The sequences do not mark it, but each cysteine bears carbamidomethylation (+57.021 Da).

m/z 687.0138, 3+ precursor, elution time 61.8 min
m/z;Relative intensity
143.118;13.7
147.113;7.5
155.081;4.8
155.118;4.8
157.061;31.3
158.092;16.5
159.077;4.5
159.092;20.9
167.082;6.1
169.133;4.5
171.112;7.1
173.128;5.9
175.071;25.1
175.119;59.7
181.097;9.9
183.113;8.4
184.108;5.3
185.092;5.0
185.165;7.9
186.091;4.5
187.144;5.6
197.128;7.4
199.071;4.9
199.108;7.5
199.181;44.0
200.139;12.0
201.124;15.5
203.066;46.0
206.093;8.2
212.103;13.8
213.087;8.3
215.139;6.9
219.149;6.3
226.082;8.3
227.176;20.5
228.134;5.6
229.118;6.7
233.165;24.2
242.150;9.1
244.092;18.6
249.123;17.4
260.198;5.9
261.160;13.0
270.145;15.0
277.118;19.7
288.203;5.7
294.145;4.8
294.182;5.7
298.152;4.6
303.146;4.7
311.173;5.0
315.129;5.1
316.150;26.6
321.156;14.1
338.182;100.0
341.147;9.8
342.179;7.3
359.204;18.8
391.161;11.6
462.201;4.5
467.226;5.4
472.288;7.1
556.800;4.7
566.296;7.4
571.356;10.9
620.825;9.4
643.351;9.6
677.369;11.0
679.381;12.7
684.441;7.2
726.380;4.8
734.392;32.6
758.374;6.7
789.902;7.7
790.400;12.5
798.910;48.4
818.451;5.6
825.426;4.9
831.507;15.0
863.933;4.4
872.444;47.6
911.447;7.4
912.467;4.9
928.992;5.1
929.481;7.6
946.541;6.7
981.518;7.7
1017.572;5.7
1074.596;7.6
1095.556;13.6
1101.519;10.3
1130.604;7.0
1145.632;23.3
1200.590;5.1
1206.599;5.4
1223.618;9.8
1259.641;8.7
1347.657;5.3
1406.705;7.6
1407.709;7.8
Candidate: SDLFENLQNYRLVEYR
Chance of being right: 99%
Chemical formula: C92H139N25O29; Precursor error: +1.2 ppm; Backbone bonds with an ion: 12 of 15; Stretches of unproven order: S1-D2, N9-R11
Explained peaks:
ion	m/z
y1+ +R	175.119
y2+ +Y	338.182
y3+ +E	467.226
y4+ +V	566.296
y5+ +L	679.381
y8++ +NYR	556.800
y9++ +Q	620.825
y10++ +L	677.369
y11++ +N	734.392
y12++ +E	798.910
y13++ +F	872.444
y14++ +L	928.992
b2+ +SD	203.066
b3+ +L	316.150
y1-NH3+	158.092
y2-NH3+	321.156
y6-NH3+	818.451
y7-NH3+	981.518
y8-NH3+	1095.556
y9-NH3+	1223.618
y12-H2O++	789.902
y12-NH3++	790.400
y13-NH3++	863.933
a2+	175.071
int. NL-CO	200.139
int. DL-CO	201.124
int. EN-H2O	226.082
int. NL	228.134
int. DL	229.118
int. LF-CO	233.165
int. LQ	242.150
int. EN	244.092
int. FE-CO	249.123
int. LF	261.160
int. FE	277.118
int. FEN	391.161
Probable second peptide in the scan: IIAGADFIVIPSR, 2+, precursor 686.40. Ions: b2+ 227.176, y3+ 359.204, y4+ 472.288, y5+ 571.356, y6+ 684.441, y7+ 831.507, y8+ 946.541, y9+ 1017.572, y10+ 1074.596, y11+ 1145.632

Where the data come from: Proteolysis: trypsin. Precursor fragmentation: HCD.